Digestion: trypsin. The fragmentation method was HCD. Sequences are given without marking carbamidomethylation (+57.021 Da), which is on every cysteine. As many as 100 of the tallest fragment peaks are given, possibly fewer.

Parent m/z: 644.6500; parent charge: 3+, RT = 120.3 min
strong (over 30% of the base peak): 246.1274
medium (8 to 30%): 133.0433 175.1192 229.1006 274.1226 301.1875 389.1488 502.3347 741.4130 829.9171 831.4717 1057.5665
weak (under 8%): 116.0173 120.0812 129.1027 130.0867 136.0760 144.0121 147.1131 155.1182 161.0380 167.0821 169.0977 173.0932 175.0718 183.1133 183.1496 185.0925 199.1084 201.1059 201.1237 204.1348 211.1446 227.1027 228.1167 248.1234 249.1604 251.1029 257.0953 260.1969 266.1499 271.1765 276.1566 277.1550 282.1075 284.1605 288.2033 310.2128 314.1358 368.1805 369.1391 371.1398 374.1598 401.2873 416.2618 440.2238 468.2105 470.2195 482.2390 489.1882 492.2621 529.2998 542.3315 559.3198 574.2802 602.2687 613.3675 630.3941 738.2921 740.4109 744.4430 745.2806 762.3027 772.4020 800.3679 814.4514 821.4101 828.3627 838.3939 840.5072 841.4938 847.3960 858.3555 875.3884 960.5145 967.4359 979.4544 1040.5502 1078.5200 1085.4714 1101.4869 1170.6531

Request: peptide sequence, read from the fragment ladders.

From precursor m/z 644.6500 and charge 3+, the neutral mass comes to 1930.928 Da.

We read the y series from the C-terminus, starting from water plus a proton (19.018):
y1 175.1192: +156.1014 = R
y2 288.2033: +113.0841 = L/I
y3 401.2873: +113.0840 = L/I
y4 502.3347: +101.0474 = T
y5 630.3941: +128.0594 = Q
y6 744.4430: +114.0489 = N
y7 831.4717: +87.0287 = S
y8 960.5145: +129.0428 = E
y9 1057.5665: +97.0520 = P
y10 1170.6531: +113.0866 = L/I
Taking the last y ion from MH+ leaves 761.28 = residues left unassigned

Reading the b ions from the N-terminus, with a proton (1.007) as the start:
b2 274.1226: +273.1153 = a gap consistent with C(+57.02) + L/I, or S + W
b3 389.1488: +115.0262 = D
b 762.3027: +373.1539 = residues left unassigned
b 875.3884: +113.0857 = L/I
b 1101.4869: +226.0985 = a gap consistent with E + P

Sequence with mass gaps: [gap 273.1153]D[gap 373.1539]LPESNQTLLR. I and L are not distinguished.

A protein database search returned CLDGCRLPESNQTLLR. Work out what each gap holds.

- C[+57.0215]L: calculated 273.115, observed 273.1153
- GC[+57.0215]R: calculated 373.153, observed 373.1539
Total: 1930.935 Da calculated, 1930.928 Da from the precursor.

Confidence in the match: highly likely, 90%
Annotated peaks:
a1: 133.0433
y1: 175.1192
LP-CO internal: 183.1496
PE-CO internal: 199.1084
LP internal: 211.1446
PE internal: 227.1027
a2: 246.1274
y2-NH3: 271.1765
b2: 274.1226
y2: 288.2033
PES internal: 314.1358
b3-H2O: 371.1398
GCR internal: 374.1598
b3: 389.1488
y3: 401.2873
DGCR internal: 489.1882
y4: 502.3347
y5-NH3: 613.3675
y5: 630.3941
y6: 744.4430
b6-NH3: 745.2806
b6: 762.3027
y13^2: 772.4020
y7-NH3: 814.4514
y14-NH3^2: 821.4101
y14^2: 829.9171
y7: 831.4717
a7: 847.3960
b7-NH3: 858.3555
b7: 875.3884
y8: 960.5145
y9-NH3: 1040.5502
y9: 1057.5665
b9: 1101.4869
y10: 1170.6531